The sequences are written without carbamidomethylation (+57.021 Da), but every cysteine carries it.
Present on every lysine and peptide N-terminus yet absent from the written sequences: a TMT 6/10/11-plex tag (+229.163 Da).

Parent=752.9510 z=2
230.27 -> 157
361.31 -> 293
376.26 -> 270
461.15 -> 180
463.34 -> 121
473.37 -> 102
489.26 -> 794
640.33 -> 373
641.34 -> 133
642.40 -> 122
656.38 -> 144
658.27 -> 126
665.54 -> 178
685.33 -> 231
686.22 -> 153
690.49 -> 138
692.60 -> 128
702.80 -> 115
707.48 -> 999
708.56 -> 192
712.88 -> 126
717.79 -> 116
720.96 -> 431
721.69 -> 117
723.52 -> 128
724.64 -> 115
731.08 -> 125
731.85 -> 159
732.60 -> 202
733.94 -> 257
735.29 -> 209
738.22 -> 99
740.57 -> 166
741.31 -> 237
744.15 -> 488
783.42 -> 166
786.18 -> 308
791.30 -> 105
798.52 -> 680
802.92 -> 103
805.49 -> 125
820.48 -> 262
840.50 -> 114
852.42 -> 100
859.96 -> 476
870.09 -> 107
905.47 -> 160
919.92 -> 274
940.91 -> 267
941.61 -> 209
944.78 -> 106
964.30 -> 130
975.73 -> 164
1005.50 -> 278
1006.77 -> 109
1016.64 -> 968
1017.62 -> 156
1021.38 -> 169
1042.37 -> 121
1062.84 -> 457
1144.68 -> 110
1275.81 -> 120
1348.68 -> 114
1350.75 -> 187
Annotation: 376.26 [y1]; 463.34 [y2]; 707.48 [y4]; 820.48 [y5]; 1016.64 [y7]; 1144.68 [y8]; 361.31 [b1]; 489.26 [b2]; 685.33 [b4]; 798.52 [b5]; 744.15 [prec-H2O++]; 708.56 [y4 isotope]; 1017.62 [y7 isotope]
Assignment: MQPVLPFSK - 99%
Modified residues: only the fixed ones | Explained intensity: 38% | Bond coverage: 6 of 8 | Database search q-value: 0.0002 | Protein: Spastin (SPAST, Q9UBP0) | Position in protein: 198-206 | Order taken from the database: P3-V4, P6-F7

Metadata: The sample was obtained from Homo sapiens. The sample: fraction: 5. Cleavage enzyme: trypsin. The instrument in this experiment was Orbitrap Fusion Lumos; ions were fragmented by CID. Low-resolution MS/MS; allow 0.5 m/z on fragment masses.